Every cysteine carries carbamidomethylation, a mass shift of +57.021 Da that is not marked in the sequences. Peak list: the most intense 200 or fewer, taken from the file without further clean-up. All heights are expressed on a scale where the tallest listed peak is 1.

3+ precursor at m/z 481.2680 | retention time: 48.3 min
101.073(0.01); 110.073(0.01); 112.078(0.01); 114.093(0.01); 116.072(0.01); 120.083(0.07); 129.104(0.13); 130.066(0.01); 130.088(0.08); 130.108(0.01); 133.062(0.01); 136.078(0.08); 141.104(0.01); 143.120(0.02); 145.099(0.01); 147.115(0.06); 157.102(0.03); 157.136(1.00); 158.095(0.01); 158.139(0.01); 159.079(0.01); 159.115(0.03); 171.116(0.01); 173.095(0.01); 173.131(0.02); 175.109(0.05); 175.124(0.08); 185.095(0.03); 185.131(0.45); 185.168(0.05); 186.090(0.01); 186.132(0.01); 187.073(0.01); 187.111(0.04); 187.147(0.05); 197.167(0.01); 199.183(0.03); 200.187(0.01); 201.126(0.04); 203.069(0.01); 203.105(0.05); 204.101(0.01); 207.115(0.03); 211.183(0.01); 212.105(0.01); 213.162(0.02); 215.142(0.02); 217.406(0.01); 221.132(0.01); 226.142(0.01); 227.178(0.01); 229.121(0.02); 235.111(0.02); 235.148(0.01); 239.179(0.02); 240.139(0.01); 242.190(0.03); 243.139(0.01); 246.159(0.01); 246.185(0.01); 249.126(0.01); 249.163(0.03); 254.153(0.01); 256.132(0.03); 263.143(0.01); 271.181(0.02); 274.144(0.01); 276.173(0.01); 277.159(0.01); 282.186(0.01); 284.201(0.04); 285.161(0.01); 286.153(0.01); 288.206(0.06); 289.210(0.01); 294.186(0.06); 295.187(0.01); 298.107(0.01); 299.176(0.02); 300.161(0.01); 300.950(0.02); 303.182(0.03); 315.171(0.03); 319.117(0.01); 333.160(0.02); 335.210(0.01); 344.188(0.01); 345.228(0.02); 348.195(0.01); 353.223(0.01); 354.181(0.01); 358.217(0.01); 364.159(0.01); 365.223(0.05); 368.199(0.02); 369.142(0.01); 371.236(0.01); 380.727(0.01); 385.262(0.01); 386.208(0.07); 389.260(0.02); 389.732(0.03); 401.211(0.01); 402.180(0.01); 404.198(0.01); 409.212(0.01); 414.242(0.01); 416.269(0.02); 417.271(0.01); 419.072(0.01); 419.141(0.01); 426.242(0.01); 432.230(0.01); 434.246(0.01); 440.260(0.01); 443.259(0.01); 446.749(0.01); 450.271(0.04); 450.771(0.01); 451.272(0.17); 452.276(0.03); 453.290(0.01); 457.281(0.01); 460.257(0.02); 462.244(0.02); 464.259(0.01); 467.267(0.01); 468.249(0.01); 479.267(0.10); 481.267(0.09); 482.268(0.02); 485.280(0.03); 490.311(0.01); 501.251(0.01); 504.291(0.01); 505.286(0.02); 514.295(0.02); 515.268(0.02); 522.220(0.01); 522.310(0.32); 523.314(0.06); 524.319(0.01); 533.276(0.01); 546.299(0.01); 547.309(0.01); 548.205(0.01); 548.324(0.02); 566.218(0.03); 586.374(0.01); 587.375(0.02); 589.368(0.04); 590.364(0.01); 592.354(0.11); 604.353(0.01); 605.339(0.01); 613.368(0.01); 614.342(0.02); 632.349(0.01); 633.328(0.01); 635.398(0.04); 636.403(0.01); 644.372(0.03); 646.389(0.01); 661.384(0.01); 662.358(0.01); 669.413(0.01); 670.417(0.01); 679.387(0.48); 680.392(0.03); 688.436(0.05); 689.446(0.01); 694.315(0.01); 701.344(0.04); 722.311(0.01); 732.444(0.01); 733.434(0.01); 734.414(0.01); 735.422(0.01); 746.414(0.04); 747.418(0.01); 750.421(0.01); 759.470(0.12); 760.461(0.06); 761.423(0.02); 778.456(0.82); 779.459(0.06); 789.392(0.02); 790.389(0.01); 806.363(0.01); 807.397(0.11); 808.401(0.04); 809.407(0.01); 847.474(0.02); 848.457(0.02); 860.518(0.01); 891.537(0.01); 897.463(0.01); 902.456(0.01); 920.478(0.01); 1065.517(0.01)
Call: LKFTDSDIAYLR
Probability correct: 99%
Modifications: none; Theoretical neutral mass: 1440.7613 Da; Error: +14.5 ppm; Bonds covered: 9 of 11; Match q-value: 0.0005; Neutral mass: 1440.782 Da
Labelled peaks:
  288.206 y2
  451.272 y3
  226.142 y3 2+
  522.310 y4
  635.398 y5
  750.421 y6
  242.190 b2
  389.260 b3
  490.311 b4
  605.339 b5
  807.397 b7
  920.478 b8
  158.095 y1-NH3
  271.181 y2-NH3
  434.246 y3-NH3
  505.286 y4-NH3
  789.392 b7-H2O
  481.267 precursor 3+
  120.083 Imm-F
  136.078 Imm-Y
  289.210 y2 isotope
  452.276 y3 isotope
  523.314 y4 isotope
  524.319 y4 2nd isotope
  636.403 y5 isotope
  790.389 b7-H2O isotope
  808.401 b7 isotope
  809.407 b7 2nd isotope
Probable co-eluting peptide: AIVSINAFK, 2+, precursor 481.79. Ions: y1 147.115, b2 185.131, b3 284.201, y2 294.186, y3 365.223, b4 371.236, y4 479.267, y5 592.354, y6 679.387, y7 778.456, y8 891.537

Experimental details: The sample: material: bacterial cells; medium: meat simulation medium; time: exponential growth phase. Enzyme: trypsin. MS2 spectra: HCD, acquired on Q Exactive HF-X.